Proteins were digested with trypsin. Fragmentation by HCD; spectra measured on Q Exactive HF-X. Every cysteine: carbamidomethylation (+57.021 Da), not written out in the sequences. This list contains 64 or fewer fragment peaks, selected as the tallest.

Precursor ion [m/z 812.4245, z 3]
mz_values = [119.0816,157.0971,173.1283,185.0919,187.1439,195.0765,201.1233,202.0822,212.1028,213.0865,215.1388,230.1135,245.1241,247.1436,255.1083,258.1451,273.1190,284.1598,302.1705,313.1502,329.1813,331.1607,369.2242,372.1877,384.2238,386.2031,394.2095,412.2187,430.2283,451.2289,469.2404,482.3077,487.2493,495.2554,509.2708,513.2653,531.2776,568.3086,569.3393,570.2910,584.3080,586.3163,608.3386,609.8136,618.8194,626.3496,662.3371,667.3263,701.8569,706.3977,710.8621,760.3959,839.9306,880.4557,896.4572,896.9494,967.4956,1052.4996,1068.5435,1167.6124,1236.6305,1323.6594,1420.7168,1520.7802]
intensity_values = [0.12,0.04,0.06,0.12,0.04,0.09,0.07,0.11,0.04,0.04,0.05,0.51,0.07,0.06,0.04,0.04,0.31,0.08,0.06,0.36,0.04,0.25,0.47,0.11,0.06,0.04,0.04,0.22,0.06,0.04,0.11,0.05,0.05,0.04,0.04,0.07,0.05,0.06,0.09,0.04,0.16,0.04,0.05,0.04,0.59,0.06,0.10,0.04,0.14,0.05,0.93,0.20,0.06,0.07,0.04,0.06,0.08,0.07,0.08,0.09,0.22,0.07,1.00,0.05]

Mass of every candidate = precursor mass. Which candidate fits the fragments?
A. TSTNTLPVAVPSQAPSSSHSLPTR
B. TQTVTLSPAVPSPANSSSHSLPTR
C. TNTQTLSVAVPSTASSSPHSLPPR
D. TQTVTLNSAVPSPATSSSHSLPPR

The answer is D. Matching b and y ions: 3 for A, 6 for B, 12 for C and 21 for D.

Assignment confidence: 0.99
Peak identities:
internal PS-CO: 157.10
internal TV-CO: 173.13
internal PS: 185.09
internal TL-CO: 187.14
internal TV: 201.12
internal NS: 202.08
b2-H2O: 212.10
b2-NH3: 213.09
internal TL: 215.14
b2: 230.11
internal NSA-H2O: 255.11
internal SAV: 258.15
internal NSA: 273.12
internal VPS: 284.16
internal TVT: 302.17
b3-H2O: 313.15
internal QTV: 329.18
b3: 331.16
y3: 369.22
internal NSAV: 372.19
internal LNSA: 386.20
b4-H2O: 412.22
b4: 430.23
y4: 482.31
b5-H2O: 513.27
b5: 531.28
y5: 569.34
y11²⁺: 570.29
y12-H2O²⁺: 609.81
y12²⁺: 618.82
b6-H2O: 626.35
y13²⁺: 662.34
y14-H2O²⁺: 701.86
y6: 706.40
y14²⁺: 710.86
y15²⁺: 760.40
y8: 880.46
y18²⁺: 896.46
y9: 967.50
y10: 1068.54
y23²⁺: 1167.61
y12: 1236.63
y13: 1323.66
y14: 1420.72